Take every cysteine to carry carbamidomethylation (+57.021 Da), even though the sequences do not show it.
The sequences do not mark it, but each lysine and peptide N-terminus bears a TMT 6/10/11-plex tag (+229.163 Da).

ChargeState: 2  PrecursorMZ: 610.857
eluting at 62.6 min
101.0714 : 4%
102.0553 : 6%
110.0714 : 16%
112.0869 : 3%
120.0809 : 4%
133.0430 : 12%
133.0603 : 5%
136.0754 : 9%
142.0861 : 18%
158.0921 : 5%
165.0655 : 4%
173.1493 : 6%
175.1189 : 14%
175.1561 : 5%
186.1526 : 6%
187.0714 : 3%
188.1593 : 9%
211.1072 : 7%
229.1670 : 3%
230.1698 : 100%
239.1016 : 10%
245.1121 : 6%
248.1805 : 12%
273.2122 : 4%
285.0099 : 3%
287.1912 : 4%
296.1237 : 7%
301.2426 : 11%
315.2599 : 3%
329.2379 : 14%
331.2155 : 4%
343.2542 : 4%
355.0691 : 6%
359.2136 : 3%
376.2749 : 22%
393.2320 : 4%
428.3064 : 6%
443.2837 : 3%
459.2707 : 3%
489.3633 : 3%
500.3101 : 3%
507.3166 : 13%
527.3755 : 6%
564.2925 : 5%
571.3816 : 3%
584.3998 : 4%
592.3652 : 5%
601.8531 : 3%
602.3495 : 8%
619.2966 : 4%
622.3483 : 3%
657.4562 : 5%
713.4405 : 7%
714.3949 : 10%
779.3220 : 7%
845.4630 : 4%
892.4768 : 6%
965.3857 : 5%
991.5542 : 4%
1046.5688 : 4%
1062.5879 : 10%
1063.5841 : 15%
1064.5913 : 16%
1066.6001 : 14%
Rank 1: VNGVDMK
Confidence: confident, 99%
Elemental formula: C47[13C]8H95N11[15N]2O15S
Cleavages seen: 6 of 6
Protein match: Fc gamma binding protein (FCGBP, A0A3Q2I7S8)
Position in protein: 1034-1040
Protein's organism: Equus caballus
Neutral mass: 1219.699 Da
What each peak is:
376.2749	y1+
507.3166	y2+
622.3483	y3+
892.4768	y6+
329.2379	b1+
443.2837	b2+
500.3101	b3+
714.3949	b5+
301.2426	a1+
601.8531	parent-H2O++
602.3495	parent-NH3++
230.1698	intact tag

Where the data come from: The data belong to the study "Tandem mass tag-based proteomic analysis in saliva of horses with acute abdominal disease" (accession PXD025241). The sample was sourced from Equus caballus. Recorded for this sample: material: saliva; mixed conditions: acute abdominal disease and healthy horses with pooled internal standard. Proteolysis: trypsin. MS instrument: Q Exactive Plus.